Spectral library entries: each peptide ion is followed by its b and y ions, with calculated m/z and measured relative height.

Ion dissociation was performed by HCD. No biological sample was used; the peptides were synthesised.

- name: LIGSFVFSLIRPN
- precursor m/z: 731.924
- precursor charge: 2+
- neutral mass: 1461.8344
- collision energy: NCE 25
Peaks
> [133.061, 1] "y1"
> [227.175, 54] "b2"
> [230.114, 45] "y2"
> [284.197, 17] "b3"
> [371.229, 16] "b4"
> [386.215, 50] "y3"
> [423.745, 1] "y7^2"
> [473.279, 3] "y8^2"
> [499.299, 33] "y4"
> [518.297, 13] "b5"
> [546.814, 1] "y9^2"
> [612.383, 20] "y5"
> [617.366, 30] "b6"
> [617.371, 30] "b11^2"
> [618.840, 1] "y11^2"
> [675.382, 6] "y12^2"
> [699.415, 56] "y6"
> [764.434, 5] "b7"
> [846.483, 100] "y7"
> [851.466, 4] "b8"
> [945.552, 49] "y8"
> [964.550, 4] "b9"
> [1077.634, 3] "b10"
> [1092.620, 24] "y9"
> [1179.652, 9] "y10"
> [1233.735, 17] "b11"
> [1236.674, 72] "y11"
> [1349.758, 1] "y12"
$$$$

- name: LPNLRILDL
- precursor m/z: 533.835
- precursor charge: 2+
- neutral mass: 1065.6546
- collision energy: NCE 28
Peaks
> [132.102, 4] "y1"
> [211.144, 5] "b2"
> [247.129, 10] "y2"
> [297.690, 1] "b5^2"
> [325.187, 2] "b3"
> [354.232, 5] "b6^2"
> [360.213, 1] "y3"
> [410.774, 3] "b7^2"
> [428.766, 1] "y7^2"
> [438.271, 1] "b4"
> [468.287, 12] "b8^2"
> [473.297, 1] "y4"
> [477.293, 100] "y8^2"
> [594.372, 3] "b5"
> [629.398, 5] "y5"
> [707.456, 8] "b6"
> [742.482, 6] "y6"
> [820.540, 8] "b7"
> [856.525, 24] "y7"
> [935.567, 5] "b8"
> [953.578, 21] "y8"
$$$$

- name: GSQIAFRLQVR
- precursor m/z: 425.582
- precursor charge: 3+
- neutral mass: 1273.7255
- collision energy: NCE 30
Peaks
> [145.061, 9] "b2"
> [175.119, 12] "y1"
> [273.119, 5] "b3"
> [274.187, 2] "y2"
> [336.219, 4] "y5^2"
> [386.203, 1] "b4"
> [402.246, 3] "y3"
> [409.753, 21] "y6^2"
> [445.272, 98] "y7^2"
> [501.814, 100] "y8^2"
> [515.330, 7] "y4"
> [565.843, 59] "y9^2"
> [609.359, 1] "y10^2"
> [873.494, 2] "b8"
$$$$